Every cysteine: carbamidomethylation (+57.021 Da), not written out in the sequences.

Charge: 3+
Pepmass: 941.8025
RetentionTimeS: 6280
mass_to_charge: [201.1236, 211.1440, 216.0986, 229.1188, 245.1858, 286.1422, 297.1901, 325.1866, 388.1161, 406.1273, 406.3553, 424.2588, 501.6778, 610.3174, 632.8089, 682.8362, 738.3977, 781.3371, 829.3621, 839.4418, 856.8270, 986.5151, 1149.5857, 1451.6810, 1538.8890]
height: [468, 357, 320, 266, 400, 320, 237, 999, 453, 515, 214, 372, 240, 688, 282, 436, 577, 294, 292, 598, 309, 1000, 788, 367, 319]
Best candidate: TLR[Label:13C(6)15N(4)]DIETFYNTSIEEM[Oxidation]PLNVADLI
Reliability: 90%
Calculated monoisotopic mass: 2822.3923 Da
Bond coverage: 7 of 23
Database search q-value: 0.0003
Species: Homo sapiens
Annotation: 986.5151 [b8]; 325.1866 [internal PLN]; 1149.5857 [b9]; 610.3174 [internal PLNVAD]; 839.4418 [b7]; 738.3977 [b6]; 406.1273 [internal EEM[Oxidation]]; 388.1161 [internal EEM[Oxidation]-H2O]; 682.8362 [b11++]; 245.1858 [y2]; 1451.6810 [b12]

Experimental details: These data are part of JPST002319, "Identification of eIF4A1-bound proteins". Derived from Homo sapiens. Sample conditions: strain: HEK293; material: cells; extract: streptavidin pulldown; silac mix: light naive cells vs heavy SBP-tagged eIF4A1-expressing cells. For digestion, trypsin was used. Instrument used: Q Exactive.